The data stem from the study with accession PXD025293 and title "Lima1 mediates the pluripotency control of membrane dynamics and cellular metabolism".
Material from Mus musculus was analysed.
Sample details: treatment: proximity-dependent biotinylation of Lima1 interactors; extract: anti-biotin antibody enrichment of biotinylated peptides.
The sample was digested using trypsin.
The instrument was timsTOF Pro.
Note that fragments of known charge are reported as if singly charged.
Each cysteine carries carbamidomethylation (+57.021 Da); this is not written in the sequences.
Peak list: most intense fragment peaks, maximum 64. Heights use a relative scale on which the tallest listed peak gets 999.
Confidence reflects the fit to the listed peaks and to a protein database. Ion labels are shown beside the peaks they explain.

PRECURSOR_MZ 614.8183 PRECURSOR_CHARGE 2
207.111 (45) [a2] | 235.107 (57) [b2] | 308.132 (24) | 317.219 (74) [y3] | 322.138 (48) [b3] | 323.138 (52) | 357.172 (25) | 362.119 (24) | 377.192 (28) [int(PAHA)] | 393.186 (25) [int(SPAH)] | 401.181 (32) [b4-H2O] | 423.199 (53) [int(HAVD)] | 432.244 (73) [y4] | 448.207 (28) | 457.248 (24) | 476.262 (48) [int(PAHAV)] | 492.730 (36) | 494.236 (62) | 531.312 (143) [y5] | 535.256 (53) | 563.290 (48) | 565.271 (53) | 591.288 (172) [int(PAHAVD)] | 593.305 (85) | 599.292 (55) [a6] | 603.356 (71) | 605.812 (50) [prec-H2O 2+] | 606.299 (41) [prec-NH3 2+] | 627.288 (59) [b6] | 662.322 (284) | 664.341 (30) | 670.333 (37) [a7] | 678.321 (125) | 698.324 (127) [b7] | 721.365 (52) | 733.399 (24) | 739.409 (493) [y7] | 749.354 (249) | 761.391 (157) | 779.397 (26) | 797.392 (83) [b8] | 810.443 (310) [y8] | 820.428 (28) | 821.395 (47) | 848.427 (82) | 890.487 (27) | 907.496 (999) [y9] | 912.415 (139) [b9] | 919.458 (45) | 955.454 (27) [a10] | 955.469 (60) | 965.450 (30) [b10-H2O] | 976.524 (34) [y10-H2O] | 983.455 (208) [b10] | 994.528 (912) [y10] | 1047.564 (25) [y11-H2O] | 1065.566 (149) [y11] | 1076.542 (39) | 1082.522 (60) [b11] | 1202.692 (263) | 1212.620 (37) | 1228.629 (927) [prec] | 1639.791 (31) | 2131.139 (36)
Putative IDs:
1) YASPAHAVDAVK: 0.99
Modified residues: none
Calculated mass: 1227.6248 Da
Matched intensity: 71%
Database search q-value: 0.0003
Specificity: one end was not made by the enzyme
Residues the ladder does not order: none